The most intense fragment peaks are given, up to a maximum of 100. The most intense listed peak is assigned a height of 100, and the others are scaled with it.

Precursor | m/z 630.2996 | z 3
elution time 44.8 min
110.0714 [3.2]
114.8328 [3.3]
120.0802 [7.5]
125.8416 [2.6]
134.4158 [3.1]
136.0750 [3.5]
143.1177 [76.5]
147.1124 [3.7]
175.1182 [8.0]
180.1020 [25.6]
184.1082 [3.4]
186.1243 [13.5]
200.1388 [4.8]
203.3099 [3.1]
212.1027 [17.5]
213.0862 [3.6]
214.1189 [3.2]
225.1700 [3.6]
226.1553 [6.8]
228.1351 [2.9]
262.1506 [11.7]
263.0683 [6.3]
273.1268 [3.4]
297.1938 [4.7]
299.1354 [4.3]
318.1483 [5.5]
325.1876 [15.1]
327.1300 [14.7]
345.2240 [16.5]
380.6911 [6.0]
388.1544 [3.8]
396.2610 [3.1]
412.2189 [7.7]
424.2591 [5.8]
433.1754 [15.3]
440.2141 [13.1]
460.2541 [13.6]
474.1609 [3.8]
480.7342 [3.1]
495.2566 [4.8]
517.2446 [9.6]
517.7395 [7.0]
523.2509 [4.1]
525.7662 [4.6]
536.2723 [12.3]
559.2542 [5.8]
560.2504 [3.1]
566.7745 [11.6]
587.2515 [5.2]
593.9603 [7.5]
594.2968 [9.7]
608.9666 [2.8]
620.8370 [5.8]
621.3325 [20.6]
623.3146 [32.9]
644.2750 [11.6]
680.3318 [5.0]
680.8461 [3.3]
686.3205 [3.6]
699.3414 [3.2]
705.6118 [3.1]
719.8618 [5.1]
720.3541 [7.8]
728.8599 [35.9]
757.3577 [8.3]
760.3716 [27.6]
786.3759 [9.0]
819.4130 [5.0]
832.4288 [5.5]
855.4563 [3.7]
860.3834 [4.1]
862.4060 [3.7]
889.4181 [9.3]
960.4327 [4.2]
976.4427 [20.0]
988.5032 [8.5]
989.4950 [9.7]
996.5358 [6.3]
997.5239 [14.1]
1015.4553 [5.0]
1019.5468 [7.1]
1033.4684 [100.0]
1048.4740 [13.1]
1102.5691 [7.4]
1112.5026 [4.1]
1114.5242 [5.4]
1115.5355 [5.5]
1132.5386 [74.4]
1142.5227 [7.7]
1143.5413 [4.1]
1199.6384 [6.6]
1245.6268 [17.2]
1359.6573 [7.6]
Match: [Carbamidomethyl]-IM[Oxidation]DPNIVGSEHYDVAR
Confidence: 90%
Other possibilities: none in contention
Modifications: carbamidomethylation on the N-terminus and oxidation on M2
Mass error: -0.8 ppm
Cleavages seen: 13 of 15
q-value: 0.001
Measured neutral mass: 1887.877 Da
Stretches of unproven order: I1-M2, V14-A15
Interpreted peaks: 110.0714 = H immonium | 136.0750 = Y immonium | 143.1177 = a1 | 175.1182 = y1 | 184.1082 = int PN-CO | 200.1388 = int NI-CO | 212.1027 = int PN | 213.0862 = int DP | 228.1351 = int NI | 263.0683 = int M[Oxidation]D | 318.1483 = b2 | 325.1876 = int PNI | 327.1300 = int DPN | 345.2240 = y3 | 380.6911 = y6++ | 424.2591 = int PNIV | 433.1754 = b3 | 440.2141 = int DPNI | 460.2541 = y4 | 517.2446 = y9++ | 566.7745 = y10++ | 608.9666 = precursor-CH4SO+++ | 623.3146 = y5 | 644.2750 = b5 | 680.3318 = y12++ | 719.8618 = y13-H2O++ | 720.3541 = y13-NH3++ | 728.8599 = y13++ | 757.3577 = b6 | 760.3716 = y6 | 786.3759 = y14++ | 889.4181 = y7 | 976.4427 = y8 | 1015.4553 = y9-H2O | 1033.4684 = y9 | 1112.5026 = b10-NH3 | 1114.5242 = y10-H2O | 1115.5355 = y10-H2O M+1 | 1132.5386 = y10 | 1245.6268 = y11 | 1359.6573 = y12

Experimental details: The sample was sourced from Rattus norvegicus. Peptides were produced with trypsin as the protease. The instrument in this experiment was Orbitrap Exploris 480; ions were fragmented by HCD.